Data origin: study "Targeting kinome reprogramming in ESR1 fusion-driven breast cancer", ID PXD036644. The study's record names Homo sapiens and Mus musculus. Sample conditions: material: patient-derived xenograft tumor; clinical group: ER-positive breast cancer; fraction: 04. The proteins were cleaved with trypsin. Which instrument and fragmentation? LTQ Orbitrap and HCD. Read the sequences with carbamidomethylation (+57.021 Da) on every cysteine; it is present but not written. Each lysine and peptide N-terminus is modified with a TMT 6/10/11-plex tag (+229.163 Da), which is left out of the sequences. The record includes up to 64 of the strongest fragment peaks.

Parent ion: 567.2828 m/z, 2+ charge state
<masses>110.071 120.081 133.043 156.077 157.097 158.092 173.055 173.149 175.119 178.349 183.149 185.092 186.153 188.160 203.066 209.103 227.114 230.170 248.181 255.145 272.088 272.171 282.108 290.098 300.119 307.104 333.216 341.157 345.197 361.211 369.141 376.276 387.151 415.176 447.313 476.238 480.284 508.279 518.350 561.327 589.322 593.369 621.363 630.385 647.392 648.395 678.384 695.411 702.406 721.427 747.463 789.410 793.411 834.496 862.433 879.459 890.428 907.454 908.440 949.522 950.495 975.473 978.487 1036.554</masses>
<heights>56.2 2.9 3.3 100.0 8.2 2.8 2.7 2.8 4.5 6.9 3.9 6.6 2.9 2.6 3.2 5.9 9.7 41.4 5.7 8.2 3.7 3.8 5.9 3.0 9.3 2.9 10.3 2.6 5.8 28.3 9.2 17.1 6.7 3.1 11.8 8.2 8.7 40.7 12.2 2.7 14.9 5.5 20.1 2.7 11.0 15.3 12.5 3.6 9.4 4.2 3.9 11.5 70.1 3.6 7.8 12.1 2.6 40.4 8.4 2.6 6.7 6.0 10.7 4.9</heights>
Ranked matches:
* MFLGDNAH (confidence 99%)
Mods: only the fixed ones
Chemical formula: C47[13C]4H77N12[15N]O14S
Mass error: -2.4 ppm
Intensity explained: 64%
Bond coverage: 7 of 7
Ions assigned: immonium H at 110.071, immonium F at 120.081, y1 at 156.077, internal-GD at 173.055, y2-H2O at 209.103, y2 at 227.114, tag ion at 230.170, a1 at 333.216, y3 at 341.157, b1 at 361.211, a2 at 480.284, b2 at 508.279, a3 at 593.369, b3 at 621.363, b4 at 678.384, b5 at 793.411, a6 at 879.459, b6-NH3 at 890.428, b6 at 907.454, a7 at 950.495, b7 at 978.487